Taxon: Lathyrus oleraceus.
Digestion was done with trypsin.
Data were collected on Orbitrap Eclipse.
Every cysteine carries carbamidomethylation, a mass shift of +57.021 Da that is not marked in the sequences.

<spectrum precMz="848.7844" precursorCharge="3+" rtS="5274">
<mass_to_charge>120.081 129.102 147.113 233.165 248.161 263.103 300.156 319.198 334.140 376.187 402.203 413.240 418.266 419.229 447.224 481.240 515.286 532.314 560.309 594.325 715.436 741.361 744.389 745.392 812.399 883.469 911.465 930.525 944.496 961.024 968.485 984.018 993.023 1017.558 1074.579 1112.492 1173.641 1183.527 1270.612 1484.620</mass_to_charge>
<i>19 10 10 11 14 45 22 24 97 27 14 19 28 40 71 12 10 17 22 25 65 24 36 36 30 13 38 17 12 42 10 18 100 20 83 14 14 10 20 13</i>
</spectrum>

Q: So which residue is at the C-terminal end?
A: It is lysine (K).

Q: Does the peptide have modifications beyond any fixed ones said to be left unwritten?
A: Yes, it is modified: oxidation on M13.

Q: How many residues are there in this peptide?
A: It has 26 residues.

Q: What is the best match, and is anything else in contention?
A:
* FDAILPPGTGAIM(ox)AVGSSQPTVVATK, probability 0.99

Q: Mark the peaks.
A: 120.08 [imm(F)] | 129.10 [y1-H2O] | 147.11 [y1] | 248.16 [y2] | 263.10 [b2] | 300.16 [int DAI] | 319.20 [y3] | 334.14 [b3] | 413.24 [int DAIL] | 418.27 [y4] | 419.23 [a4] | 447.22 [b4] | 481.24 [int PPGTGA] | 532.31 [a5] | 560.31 [b5] | 715.44 [y7] | 744.39 [y15-NH3^2] | 930.53 [y9] | 944.50 [y20^2] | 961.02 [y21-CH4SO^2] | 984.02 [y21-H2O^2] | 993.02 [y21^2] | 1017.56 [y10] | 1074.58 [y11] | 1173.64 [y12]

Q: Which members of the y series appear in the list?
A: y1, y2, y3, y4, y7, y9, y10, y11, y12, y20 and y21.

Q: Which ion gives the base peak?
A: The identity of the m/z 993.023 peak is y21^2: the last 21 residues (PPGTGAIMAVGSSQPTVVATK), charge 2+.

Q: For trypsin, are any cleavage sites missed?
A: Missed cleavages: none.

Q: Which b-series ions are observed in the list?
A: b2, b3, b4 and b5.